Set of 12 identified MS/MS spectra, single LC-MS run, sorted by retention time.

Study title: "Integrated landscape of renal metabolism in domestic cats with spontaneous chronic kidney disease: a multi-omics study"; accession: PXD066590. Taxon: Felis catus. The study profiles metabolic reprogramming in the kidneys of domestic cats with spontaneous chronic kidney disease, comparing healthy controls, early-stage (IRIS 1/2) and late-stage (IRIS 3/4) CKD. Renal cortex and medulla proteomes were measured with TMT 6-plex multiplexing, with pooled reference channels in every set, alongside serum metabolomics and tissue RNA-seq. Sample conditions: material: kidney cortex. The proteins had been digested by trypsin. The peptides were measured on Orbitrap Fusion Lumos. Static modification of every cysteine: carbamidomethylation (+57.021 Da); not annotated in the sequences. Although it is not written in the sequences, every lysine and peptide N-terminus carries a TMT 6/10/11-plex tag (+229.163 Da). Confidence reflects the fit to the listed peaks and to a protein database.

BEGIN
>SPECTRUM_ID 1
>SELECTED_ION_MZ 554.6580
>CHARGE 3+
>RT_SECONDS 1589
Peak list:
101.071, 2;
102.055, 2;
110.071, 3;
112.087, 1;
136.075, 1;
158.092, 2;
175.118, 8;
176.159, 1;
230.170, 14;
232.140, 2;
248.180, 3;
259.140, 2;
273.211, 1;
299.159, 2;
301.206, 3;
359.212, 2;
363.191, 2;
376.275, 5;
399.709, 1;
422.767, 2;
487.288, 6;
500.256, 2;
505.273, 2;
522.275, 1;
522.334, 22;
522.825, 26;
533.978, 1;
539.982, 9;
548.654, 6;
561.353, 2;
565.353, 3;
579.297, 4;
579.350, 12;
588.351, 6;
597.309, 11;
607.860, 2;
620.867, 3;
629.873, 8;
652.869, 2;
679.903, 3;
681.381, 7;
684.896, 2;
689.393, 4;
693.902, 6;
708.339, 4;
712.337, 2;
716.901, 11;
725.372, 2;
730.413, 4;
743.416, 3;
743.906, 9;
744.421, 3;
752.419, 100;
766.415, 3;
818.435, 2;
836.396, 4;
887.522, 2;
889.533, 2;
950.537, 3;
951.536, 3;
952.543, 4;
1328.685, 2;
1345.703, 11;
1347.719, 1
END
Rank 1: AGEKEALTQTR [0.99]
Explained peaks:
* 101.07 = immonium Q
* 102.06 = immonium E
* 112.09 = immonium R-NH3
* 158.09 = y1-NH3
* 175.12 = y1
* 230.17 = tag ion
* 259.14 = y2-NH3
* 273.21 = a1
* 301.21 = b1
* 422.77 = b4^2
* 487.29 = b5^2
* 505.27 = y4
* 548.65 = precursor-H2O^3
* 579.35 = b7^2
* 588.35 = y8^2
* 620.87 = b8-H2O^2
* 629.87 = b8^2
* 652.87 = y9^2
* 681.38 = y10^2
* 684.90 = b9-H2O^2
* 689.39 = y6
* 693.90 = b9^2
* 744.42 = b10^2
* 818.44 = y7

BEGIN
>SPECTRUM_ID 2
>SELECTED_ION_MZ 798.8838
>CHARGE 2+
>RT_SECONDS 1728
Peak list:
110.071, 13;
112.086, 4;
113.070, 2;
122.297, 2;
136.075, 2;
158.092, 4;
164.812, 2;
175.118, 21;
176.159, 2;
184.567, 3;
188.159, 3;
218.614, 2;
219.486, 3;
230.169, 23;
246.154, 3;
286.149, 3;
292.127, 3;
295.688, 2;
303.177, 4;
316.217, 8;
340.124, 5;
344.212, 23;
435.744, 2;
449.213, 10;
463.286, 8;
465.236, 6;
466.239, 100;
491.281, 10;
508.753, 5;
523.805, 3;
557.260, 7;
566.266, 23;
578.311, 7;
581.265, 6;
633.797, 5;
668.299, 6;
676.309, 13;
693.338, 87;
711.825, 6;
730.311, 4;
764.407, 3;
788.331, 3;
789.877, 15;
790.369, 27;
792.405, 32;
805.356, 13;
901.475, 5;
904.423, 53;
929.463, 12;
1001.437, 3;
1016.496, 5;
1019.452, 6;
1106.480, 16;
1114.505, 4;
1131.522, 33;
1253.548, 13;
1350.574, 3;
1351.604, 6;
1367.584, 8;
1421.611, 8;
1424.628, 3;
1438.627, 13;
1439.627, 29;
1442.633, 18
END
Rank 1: NFSDVHSDYGAR [0.99]
Explained peaks:
* 110.07 = immonium H
* 112.09 = immonium R-NH3
* 136.08 = immonium Y
* 158.09 = y1-NH3
* 175.12 = y1
* 230.17 = tag ion
* 246.15 = y2
* 286.15 = y3-NH3
* 292.13 = internal YGA
* 303.18 = y3
* 316.22 = a1
* 340.12 = internal HSD
* 344.21 = b1
* 449.21 = y4-NH3
* 463.29 = a2
* 465.24 = b6^2
* 466.24 = y4
* 491.28 = b2
* 508.75 = b7^2
* 557.26 = b8-H2O^2
* 566.27 = b8^2
* 578.31 = b3
* 581.27 = y5
* 668.30 = y6
* 676.31 = b10^2
* 693.34 = b4
* 711.83 = b11^2
* 764.41 = a5
* 788.33 = y7-NH3
* 789.88 = precursor-H2O^2
* 790.37 = precursor-NH3^2
* 792.41 = b5
* 805.36 = y7
* 901.48 = a6
* 904.42 = y8
* 929.46 = b6
* 1001.44 = y9-H2O
* 1016.50 = b7
* 1019.45 = y9
* 1106.48 = y10
* 1114.51 = b8-NH3
* 1131.52 = b8
* 1253.55 = y11
* 1351.60 = b10

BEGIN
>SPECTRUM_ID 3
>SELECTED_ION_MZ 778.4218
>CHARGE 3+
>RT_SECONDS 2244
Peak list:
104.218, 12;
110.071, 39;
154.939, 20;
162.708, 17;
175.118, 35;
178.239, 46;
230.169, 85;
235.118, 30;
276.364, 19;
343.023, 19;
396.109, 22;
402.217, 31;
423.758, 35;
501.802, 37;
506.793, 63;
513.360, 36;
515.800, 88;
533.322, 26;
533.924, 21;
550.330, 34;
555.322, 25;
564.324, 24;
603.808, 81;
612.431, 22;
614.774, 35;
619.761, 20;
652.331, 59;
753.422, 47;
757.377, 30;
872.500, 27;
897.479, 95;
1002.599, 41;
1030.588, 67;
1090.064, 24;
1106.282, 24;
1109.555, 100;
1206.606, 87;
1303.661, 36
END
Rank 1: GDKSPSPPPDGSPAAPEIR [0.90]
Explained peaks:
* 175.12 = y1
* 230.17 = tag ion
* 402.22 = b2
* 423.76 = b4^2
* 506.79 = b6-H2O^2
* 515.80 = b6^2
* 555.32 = b7-H2O^2
* 564.32 = b7^2
* 603.81 = y12^2
* 652.33 = y13^2
* 753.42 = y7
* 897.48 = y9
* 1002.60 = a6
* 1030.59 = b6
* 1109.56 = y11
* 1206.61 = y12
* 1303.66 = y13

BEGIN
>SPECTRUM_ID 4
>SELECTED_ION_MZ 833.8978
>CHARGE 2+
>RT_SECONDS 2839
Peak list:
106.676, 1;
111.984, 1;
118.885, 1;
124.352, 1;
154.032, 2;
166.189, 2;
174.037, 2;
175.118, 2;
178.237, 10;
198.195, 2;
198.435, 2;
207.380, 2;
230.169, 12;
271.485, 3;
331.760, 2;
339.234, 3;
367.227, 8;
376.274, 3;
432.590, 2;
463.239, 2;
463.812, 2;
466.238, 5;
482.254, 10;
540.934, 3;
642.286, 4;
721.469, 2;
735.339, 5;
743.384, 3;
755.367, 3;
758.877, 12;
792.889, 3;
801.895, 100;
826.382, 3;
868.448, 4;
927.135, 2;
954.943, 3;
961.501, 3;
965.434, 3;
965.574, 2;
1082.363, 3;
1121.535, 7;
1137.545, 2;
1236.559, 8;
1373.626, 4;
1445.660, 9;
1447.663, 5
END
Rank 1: HDCLLGM[Oxidation]EFSGR [0.99]
Explained peaks:
* 175.12 = y1
* 230.17 = tag ion
* 339.23 = a1
* 367.23 = b1
* 463.24 = b6^2
* 466.24 = y4
* 482.25 = b2
* 642.29 = b3
* 735.34 = y7-CH4SO
* 755.37 = b4
* 801.90 = precursor-CH4SO^2
* 868.45 = b5
* 961.50 = y9-CH4SO
* 1121.54 = y10-CH4SO
* 1137.55 = b8-CH4SO
* 1236.56 = y11-CH4SO

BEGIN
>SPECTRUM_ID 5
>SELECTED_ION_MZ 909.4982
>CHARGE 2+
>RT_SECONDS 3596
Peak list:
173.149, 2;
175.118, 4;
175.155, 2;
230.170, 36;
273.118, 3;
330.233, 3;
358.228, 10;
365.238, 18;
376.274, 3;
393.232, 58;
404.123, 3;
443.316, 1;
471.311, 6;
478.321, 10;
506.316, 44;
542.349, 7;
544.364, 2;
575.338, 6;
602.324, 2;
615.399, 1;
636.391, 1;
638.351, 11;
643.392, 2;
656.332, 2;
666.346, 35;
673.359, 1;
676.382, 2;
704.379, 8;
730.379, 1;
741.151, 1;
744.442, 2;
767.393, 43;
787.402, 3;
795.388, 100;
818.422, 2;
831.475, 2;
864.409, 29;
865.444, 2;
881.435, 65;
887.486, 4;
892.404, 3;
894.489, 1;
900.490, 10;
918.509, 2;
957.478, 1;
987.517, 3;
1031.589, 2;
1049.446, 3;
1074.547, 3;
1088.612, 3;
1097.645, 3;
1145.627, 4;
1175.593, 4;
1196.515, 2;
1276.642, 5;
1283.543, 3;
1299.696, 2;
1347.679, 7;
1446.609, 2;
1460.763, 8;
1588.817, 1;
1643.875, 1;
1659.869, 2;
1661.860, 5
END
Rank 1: QLATTSSLGGPGSGSLR [0.99]
Explained peaks:
* 175.12 = y1
* 230.17 = tag ion
* 330.23 = a1
* 358.23 = b1
* 443.32 = a2
* 471.31 = b2
* 542.35 = b3
* 615.40 = a4
* 643.39 = b4
* 656.33 = y7-NH3
* 673.36 = y7
* 730.38 = y8
* 744.44 = b5
* 787.40 = y9
* 831.48 = b6
* 900.49 = y10
* 918.51 = b7
* 987.52 = y11
* 1031.59 = b8
* 1074.55 = y12
* 1088.61 = b9
* 1145.63 = b10
* 1175.59 = y13
* 1276.64 = y14
* 1299.70 = b12
* 1347.68 = y15
* 1460.76 = y16
* 1643.88 = b16

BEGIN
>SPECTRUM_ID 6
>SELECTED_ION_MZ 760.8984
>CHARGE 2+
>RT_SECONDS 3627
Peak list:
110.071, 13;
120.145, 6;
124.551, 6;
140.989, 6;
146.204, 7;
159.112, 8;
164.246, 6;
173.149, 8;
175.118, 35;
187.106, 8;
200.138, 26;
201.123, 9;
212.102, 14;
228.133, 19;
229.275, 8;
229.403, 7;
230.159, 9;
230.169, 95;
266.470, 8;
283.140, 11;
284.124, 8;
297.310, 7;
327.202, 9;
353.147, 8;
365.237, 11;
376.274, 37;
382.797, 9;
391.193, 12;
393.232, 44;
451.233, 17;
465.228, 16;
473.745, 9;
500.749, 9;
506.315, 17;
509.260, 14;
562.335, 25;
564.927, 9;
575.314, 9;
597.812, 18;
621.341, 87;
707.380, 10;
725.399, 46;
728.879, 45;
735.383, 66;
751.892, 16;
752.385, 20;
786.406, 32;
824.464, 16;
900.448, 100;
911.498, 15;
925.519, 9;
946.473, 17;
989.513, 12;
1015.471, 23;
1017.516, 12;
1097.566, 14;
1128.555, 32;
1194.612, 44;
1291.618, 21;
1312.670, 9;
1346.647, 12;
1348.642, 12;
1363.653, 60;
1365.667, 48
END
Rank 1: YLDNPNALSER [0.99]
Explained peaks:
* 175.12 = y1
* 230.17 = tag ion
* 283.14 = internal PNA
* 365.24 = a1
* 391.19 = y3
* 393.23 = b1
* 506.32 = b2
* 575.31 = y5
* 621.34 = b3
* 735.38 = b4
* 751.89 = precursor-H2O^2
* 752.39 = precursor-NH3^2
* 786.41 = y7
* 900.45 = y8
* 946.47 = b6
* 1015.47 = y9
* 1017.52 = b7
* 1128.56 = y10

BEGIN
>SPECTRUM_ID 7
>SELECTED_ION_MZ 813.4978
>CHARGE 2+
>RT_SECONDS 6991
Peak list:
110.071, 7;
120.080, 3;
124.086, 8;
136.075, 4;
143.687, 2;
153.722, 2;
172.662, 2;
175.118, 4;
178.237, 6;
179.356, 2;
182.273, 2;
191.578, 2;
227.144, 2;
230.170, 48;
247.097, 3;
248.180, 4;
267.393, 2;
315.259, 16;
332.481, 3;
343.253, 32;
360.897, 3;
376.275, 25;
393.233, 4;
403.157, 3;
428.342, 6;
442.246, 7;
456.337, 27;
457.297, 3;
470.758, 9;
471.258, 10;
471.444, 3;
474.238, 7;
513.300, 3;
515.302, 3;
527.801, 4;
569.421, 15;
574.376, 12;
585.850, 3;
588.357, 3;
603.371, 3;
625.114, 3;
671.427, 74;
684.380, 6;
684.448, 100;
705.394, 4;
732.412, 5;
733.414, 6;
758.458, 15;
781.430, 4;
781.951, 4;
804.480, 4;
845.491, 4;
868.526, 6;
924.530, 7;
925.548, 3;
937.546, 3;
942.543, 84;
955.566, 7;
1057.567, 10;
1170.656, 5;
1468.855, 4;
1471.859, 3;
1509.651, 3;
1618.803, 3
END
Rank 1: LLLDPSSPPTK [0.99]
Explained peaks:
* 230.17 = tag ion
* 315.26 = a1
* 343.25 = b1
* 376.28 = y1
* 428.34 = a2
* 456.34 = b2
* 569.42 = b3
* 574.38 = y3
* 671.43 = y4
* 684.45 = b4
* 758.46 = y5
* 845.49 = y6
* 868.53 = b6
* 924.53 = y7-H2O
* 937.55 = b7-H2O
* 942.54 = y7
* 955.57 = b7
* 1057.57 = y8
* 1170.66 = y9

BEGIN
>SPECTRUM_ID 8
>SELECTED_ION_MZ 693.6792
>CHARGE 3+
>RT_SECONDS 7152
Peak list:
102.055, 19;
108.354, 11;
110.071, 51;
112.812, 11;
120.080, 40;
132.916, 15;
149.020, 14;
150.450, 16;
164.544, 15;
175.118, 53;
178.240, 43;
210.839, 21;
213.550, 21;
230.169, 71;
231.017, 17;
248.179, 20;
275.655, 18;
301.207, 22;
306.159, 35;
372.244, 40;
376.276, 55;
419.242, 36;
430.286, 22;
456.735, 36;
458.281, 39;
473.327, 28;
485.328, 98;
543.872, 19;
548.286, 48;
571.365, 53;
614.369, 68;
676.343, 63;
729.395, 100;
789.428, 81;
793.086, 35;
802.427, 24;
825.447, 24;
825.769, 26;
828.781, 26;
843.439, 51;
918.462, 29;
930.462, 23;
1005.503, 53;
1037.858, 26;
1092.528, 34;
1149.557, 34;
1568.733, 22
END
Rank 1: AALEDNSGSSELQEIMR [0.99]
Explained peaks:
* 102.06 = immonium E
* 175.12 = y1
* 230.17 = tag ion
* 301.21 = b1
* 306.16 = y2
* 372.24 = b2
* 419.24 = y3
* 485.33 = b3
* 548.29 = y4
* 614.37 = b4
* 676.34 = y5
* 729.40 = b5
* 789.43 = y6
* 843.44 = b6
* 918.46 = y7
* 930.46 = b7
* 1005.50 = y8
* 1092.53 = y9
* 1149.56 = y10

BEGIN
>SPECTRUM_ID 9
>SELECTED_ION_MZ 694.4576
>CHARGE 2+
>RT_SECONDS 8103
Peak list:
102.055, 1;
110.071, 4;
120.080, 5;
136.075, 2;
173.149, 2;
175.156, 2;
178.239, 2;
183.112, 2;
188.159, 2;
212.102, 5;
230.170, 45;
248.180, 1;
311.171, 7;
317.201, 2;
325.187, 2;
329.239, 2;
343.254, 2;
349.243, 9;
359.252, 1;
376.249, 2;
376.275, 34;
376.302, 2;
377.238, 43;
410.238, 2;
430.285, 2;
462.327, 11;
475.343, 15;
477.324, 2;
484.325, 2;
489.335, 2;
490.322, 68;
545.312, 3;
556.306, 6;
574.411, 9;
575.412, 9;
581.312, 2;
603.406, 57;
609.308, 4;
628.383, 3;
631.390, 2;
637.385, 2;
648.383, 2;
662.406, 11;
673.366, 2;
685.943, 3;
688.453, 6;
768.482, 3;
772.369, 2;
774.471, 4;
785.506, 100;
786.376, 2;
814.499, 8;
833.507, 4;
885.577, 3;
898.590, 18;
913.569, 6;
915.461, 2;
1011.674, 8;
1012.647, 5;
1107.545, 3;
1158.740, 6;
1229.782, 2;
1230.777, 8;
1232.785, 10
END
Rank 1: FIIPNVVK [0.99]
Explained peaks:
* 120.08 = immonium F
* 212.10 = internal PN
* 230.17 = tag ion
* 311.17 = internal PNV
* 325.19 = internal IPN
* 349.24 = a1
* 359.25 = y1-NH3
* 376.28 = y1
* 377.24 = b1
* 410.24 = internal PNVV
* 462.33 = a2
* 475.34 = y2
* 490.32 = b2
* 574.41 = y3
* 575.41 = a3
* 603.41 = b3
* 685.94 = precursor-NH3^2
* 688.45 = y4
* 768.48 = y5-NH3
* 785.51 = y5
* 814.50 = b5
* 885.58 = a6
* 898.59 = y6
* 913.57 = b6
* 1011.67 = y7
* 1012.65 = b7

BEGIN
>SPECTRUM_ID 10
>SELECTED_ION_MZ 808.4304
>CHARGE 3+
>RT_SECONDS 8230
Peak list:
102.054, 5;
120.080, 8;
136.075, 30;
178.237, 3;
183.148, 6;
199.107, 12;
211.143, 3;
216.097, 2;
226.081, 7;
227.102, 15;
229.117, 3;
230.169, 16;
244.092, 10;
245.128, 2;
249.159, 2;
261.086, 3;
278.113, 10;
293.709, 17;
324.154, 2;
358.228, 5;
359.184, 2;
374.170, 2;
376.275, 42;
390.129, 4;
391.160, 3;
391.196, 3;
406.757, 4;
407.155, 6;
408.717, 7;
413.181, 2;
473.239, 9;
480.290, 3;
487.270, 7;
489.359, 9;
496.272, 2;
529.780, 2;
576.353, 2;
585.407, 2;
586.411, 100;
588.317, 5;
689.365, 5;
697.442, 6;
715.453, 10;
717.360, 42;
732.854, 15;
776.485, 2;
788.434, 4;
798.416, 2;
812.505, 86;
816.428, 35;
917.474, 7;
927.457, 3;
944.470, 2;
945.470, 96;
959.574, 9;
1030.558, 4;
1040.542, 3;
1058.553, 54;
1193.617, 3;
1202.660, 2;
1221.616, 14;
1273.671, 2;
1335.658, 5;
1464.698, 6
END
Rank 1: QETEVELYNEFPEPIK [0.99]
Explained peaks:
* 102.05 = immonium E
* 120.08 = immonium F
* 136.08 = immonium Y
* 183.15 = internal PI-CO
* 199.11 = internal PE-CO
* 211.14 = internal PI
* 216.10 = internal NE-CO
* 226.08 = internal NE-H2O
* 227.10 = internal PE
* 229.12 = internal EV
* 230.17 = tag ion
* 244.09 = internal NE
* 245.13 = internal FP
* 278.11 = internal YN
* 293.71 = y3^2
* 324.15 = internal PEP
* 358.23 = b1
* 374.17 = internal EFP
* 376.28 = y1
* 391.16 = internal NEF
* 391.20 = internal LYN
* 406.76 = y5^2
* 407.16 = internal YNE
* 480.29 = y6^2
* 487.27 = b2
* 489.36 = y2
* 586.41 = y3
* 588.32 = b3
* 689.37 = a4
* 697.44 = y4-H2O
* 715.45 = y4
* 717.36 = b4
* 788.43 = a5
* 798.42 = b5-H2O
* 812.51 = y5
* 816.43 = b5
* 917.47 = a6
* 927.46 = b6-H2O
* 945.47 = b6
* 959.57 = y6
* 1030.56 = a7
* 1040.54 = b7-H2O
* 1058.55 = b7
* 1193.62 = a8
* 1202.66 = y8
* 1221.62 = b8
* 1335.66 = b9
* 1464.70 = b10

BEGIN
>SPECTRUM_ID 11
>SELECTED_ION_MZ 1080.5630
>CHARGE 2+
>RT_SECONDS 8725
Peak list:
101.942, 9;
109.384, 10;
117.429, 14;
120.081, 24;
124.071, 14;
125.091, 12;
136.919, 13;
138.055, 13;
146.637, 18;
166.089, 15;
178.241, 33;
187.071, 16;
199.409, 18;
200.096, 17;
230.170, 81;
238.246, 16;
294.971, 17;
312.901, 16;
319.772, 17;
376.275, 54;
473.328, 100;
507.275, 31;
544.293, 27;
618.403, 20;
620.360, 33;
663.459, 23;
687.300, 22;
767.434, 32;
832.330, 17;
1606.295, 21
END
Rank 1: YNLFMGEDQFNVPK [0.90]
Explained peaks:
* 120.08 = immonium F
* 230.17 = tag ion
* 376.28 = y1
* 473.33 = y2
* 507.28 = b2
* 620.36 = b3
* 767.43 = b4

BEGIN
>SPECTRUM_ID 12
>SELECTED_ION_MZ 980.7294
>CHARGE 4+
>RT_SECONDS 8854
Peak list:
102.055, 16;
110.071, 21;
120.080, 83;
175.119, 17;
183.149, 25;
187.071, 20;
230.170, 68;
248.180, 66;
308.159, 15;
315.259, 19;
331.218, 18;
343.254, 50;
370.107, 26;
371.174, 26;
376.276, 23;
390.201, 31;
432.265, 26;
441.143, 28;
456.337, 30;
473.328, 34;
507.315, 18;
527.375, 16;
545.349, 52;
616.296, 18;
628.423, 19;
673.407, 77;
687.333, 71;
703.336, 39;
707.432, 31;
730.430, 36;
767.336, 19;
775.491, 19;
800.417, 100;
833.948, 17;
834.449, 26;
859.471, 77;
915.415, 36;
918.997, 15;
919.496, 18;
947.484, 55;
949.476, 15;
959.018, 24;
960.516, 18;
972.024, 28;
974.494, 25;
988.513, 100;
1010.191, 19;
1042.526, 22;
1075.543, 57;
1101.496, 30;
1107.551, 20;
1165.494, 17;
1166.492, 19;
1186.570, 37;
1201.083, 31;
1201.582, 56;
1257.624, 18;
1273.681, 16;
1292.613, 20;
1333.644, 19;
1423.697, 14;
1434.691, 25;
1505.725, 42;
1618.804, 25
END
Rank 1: TTIQGEEITAPICISPTGFHCLVWPDGEM[Oxidation]STAR [0.90]
Explained peaks:
* 102.06 = immonium E
* 110.07 = immonium H
* 120.08 = immonium F
* 175.12 = y1
* 230.17 = tag ion
* 331.22 = b1
* 371.17 = internal PIC
* 432.27 = b2
* 545.35 = b3
* 673.41 = b4
* 703.34 = y7-CH4SO
* 730.43 = b5
* 767.34 = y7
* 859.47 = b6
* 915.42 = y9-CH4SO
* 960.52 = a7
* 988.51 = b7
* 1101.50 = y10-CH4SO
* 1165.49 = y10
* 1166.49 = y10+i
* 1273.68 = b10